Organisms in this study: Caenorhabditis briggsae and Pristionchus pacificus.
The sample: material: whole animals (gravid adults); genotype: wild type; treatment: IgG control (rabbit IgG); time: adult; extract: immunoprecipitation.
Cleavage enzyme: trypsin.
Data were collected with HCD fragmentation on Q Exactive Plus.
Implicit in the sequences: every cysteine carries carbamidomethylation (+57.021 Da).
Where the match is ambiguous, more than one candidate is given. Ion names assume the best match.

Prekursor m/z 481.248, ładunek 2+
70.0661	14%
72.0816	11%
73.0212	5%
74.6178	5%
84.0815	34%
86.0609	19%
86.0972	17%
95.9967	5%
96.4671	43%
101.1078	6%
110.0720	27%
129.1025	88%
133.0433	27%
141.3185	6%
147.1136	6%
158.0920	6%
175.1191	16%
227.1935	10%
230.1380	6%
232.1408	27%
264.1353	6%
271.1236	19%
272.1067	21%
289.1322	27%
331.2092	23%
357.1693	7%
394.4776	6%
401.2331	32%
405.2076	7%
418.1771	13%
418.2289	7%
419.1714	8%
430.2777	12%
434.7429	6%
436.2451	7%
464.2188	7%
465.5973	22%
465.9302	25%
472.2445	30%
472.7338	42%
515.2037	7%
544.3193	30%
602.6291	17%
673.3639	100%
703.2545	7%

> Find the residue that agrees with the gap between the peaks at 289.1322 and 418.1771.
For a gap of 129.0449, the match is glutamate (E), with residue mass 129.0426.

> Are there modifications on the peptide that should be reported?
The answer is no.

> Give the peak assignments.
imm V: 72.0816
imm K-NH3: 84.0815
imm K: 101.1078
a1: 133.0433
y1-NH3: 158.0920
y1: 175.1191
y2: 232.1408
b2-H2O: 271.1236
b2-NH3: 272.1067
b2: 289.1322
y3: 331.2092
b6-NH3 2+: 357.1693
y7 2+: 401.2331
b3: 418.1771
y4: 430.2777
p-H2O 2+: 472.2445
p-NH3 2+: 472.7338
y5: 544.3193
y6: 673.3639

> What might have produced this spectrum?
CKENVVGR
Confidence in the match: secure
Other contenders: none close

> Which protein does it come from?
Uncharacterized protein (WBGene00104946, A0A8R1YFW3, Pristionchus pacificus), residues 1570 to 1577.

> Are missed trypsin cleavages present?
The enzyme failed to cut after K2, giving a count of 1.